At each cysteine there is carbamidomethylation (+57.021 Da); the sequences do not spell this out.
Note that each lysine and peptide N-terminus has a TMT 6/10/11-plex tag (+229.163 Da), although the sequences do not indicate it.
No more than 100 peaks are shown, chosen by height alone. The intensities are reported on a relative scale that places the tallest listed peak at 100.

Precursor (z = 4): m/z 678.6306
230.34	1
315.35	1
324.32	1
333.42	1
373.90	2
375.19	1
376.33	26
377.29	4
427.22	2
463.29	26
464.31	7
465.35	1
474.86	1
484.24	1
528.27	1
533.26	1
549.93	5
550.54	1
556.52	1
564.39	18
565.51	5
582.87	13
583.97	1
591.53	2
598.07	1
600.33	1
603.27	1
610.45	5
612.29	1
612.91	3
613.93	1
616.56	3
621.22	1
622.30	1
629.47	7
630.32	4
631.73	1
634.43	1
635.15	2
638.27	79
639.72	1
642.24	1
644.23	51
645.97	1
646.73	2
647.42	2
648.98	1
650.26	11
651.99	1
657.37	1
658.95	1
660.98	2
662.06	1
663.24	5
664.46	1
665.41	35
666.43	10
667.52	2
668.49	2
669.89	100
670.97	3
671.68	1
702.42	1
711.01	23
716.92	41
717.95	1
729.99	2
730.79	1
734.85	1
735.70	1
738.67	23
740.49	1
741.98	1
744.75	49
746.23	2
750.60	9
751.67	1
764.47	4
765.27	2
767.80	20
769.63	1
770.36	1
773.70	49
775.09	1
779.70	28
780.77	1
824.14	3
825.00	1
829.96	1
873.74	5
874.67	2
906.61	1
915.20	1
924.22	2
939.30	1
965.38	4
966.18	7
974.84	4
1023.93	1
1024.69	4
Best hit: CKQPHDEPPVVTTVTTSK - almost certain, 99%
Precursor error: +0.0 ppm
Intensity explained: 40%
Backbone bonds with an ion: 9 of 17
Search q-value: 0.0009
Measured neutral mass: 2710.493 Da
Peak labels:
* 376.33 = y1
* 463.29 = y2
* 564.39 = y3
* 665.41 = y4
* 764.47 = y5
* 582.87 = y9(2+)
* 744.75 = y12(2+)
* 824.14 = b10(2+)
* 873.74 = b11(2+)
* 716.92 = b15(3+)
* 750.60 = b16(3+)
* 779.70 = b17(3+)
* 647.42 = y4-H2O
* 711.01 = b15-H2O(3+) or b15-NH3(3+)
* 377.29 = y1 M+1
* 464.31 = y2 M+1
* 565.51 = y3 M+1
* 666.43 = y4 M+1
* 765.27 = y5 M+1

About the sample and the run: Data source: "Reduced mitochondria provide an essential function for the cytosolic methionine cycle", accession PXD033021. Derived from Paratrimastix pyriformis. Sample conditions: material: cells; tmt channels: differential centrifugation subcellular fractions (LOPIT). Digestion was done with trypsin. Measured on Orbitrap Fusion (CID). Expect fragment mass errors of up to 0.5 m/z.